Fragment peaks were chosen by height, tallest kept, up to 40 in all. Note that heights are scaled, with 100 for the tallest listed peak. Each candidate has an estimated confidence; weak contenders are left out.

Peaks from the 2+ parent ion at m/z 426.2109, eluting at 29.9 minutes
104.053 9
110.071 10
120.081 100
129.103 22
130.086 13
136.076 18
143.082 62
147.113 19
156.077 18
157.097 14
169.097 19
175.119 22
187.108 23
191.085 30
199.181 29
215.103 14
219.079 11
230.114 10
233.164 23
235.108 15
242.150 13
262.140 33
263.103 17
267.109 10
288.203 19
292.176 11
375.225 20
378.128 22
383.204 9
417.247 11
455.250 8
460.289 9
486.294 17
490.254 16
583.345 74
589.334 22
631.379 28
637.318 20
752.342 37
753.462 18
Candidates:
* VDFDLDK [confident]
Modified residues: none | Molecular formula: C38H58N8O14 | Matched intensity: 38% | Bond coverage: 6 of 6 | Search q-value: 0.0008 | Measured neutral mass: 850.407 Da | Order not shown by the fragments: none
What each peak is: 120.081 = imm F | 129.103 = y1-H2O | 130.086 = y1-NH3 | 147.113 = y1 | 187.108 = a2 | 215.103 = b2 | 262.140 = y2 | 375.225 = y3 | 378.128 = internal DFD | 490.254 = y4 | 637.318 = y5 | 752.342 = y6

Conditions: The peptides result from digestion with trypsin. Data were collected with HCD fragmentation on Q Exactive HF.